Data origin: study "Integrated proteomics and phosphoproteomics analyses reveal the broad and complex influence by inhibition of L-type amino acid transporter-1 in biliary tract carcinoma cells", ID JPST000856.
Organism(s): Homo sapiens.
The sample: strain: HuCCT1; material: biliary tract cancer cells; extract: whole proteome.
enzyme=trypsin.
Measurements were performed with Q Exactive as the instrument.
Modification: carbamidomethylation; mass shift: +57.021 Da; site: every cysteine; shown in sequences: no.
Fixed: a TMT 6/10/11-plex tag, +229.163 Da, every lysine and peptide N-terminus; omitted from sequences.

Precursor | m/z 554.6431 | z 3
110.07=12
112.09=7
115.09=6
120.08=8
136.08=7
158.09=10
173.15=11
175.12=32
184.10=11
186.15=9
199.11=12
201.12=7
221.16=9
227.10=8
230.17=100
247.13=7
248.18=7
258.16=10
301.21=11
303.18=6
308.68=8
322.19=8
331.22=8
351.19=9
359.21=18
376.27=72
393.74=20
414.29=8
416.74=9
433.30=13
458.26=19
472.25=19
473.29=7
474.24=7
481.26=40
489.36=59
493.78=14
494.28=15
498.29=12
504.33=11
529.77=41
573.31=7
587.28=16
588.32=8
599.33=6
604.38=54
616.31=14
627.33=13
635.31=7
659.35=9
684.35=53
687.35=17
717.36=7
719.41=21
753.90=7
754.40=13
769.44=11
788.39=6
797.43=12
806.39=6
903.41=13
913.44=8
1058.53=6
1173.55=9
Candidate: EREGLEN(+0.98)DLK 0.99
PTMs: deamidation on N7 | Chemical formula: C65[13C]8H122N16[15N]2O25 | Calculated monoisotopic mass: 1660.9038 Da | Error: +2.2 ppm | Neutral mass: 1660.907 Da | Order not fixed by the main ion series: E3-G4, L5-E6
Ion assignments:
112.09  imm. R-NH3
230.17  whole tag
258.16  b2 2+
331.22  a1
351.19  b4 2+
359.21  b1
376.27  y1
472.25  b6 2+
489.36  y2
498.29  b2-NH3
529.77  b7 2+
587.28  b8 2+
604.38  y3
627.33  b3-NH3
635.31  b9-NH3 2+
684.35  b4-NH3
719.41  y4
797.43  b5-NH3
1058.53  b7
1173.55  b8